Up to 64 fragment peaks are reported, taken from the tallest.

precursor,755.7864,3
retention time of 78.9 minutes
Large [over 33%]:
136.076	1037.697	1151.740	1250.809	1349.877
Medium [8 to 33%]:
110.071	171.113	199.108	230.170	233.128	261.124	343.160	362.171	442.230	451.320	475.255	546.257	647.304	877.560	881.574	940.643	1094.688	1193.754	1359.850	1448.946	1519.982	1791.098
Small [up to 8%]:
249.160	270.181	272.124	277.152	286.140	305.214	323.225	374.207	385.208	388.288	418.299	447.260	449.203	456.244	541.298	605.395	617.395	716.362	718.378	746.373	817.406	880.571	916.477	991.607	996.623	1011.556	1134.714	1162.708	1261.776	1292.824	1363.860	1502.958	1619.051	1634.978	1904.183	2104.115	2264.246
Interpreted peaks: 136.076: imm. Y | 171.113: a2 | 199.108: b2 | 233.128: PY-CO internal | 249.160: YL-CO internal | 261.124: PY internal | 270.181: VAV internal | 272.124: GDV internal | 277.152: YL internal | 286.140: LGD internal | 305.214: cleaved tag | 343.160: GDVA internal | 362.171: b3 | 374.207: PYL internal | 385.208: LGDV internal | 447.260: a4 | 449.203: YLGD internal | 451.320: y1 | 475.255: b4 | 546.257: PYLGD internal | 617.395: y6-NH3++ | 647.304: b6 | 718.378: a7 | 746.373: b7 | 817.406: b8 | 916.477: b9 | 940.643: y3 | 1037.697: y4 | 1134.714: y5-NH3 | 1151.740: y5 | 1250.809: y6 | 1349.877: y7 | 1448.946: y8 | 1502.958: y9-NH3 | 1519.982: y9 | 1619.051: y10 | 1791.098: y12 | 1904.183: y13
Leading candidate: TPYLGDVAVVVNPGK[TMTpro]K[TMTpro] - 99%
Mods: a TMTpro tag on K15 and a TMTpro tag on K16 | Molecular formula: C92[13C]14H175N21[15N]4O28 | Theoretical neutral mass: 2264.3389 Da | Mass error: -0.7 ppm | Explained intensity: 77% | Cleavages seen: 12 of 15 | From protein: Dihydropyrimidinase-related protein 5 (Dpysl5, Q9JHU0) | Neutral mass: 2264.337 Da | Order taken from the database: T1-P2, G5-D6, G14-K15

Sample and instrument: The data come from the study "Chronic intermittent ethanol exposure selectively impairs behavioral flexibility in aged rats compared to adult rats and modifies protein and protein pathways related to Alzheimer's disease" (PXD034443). Sampled organism(s): Rattus norvegicus. The sample: material: hippocampus; time: young adult (8 weeks old at start); tmt mix: ethanol gavage and water gavage rats; fraction: 8. Proteins were cut into peptides with trypsin. Which instrument? Q Exactive HF.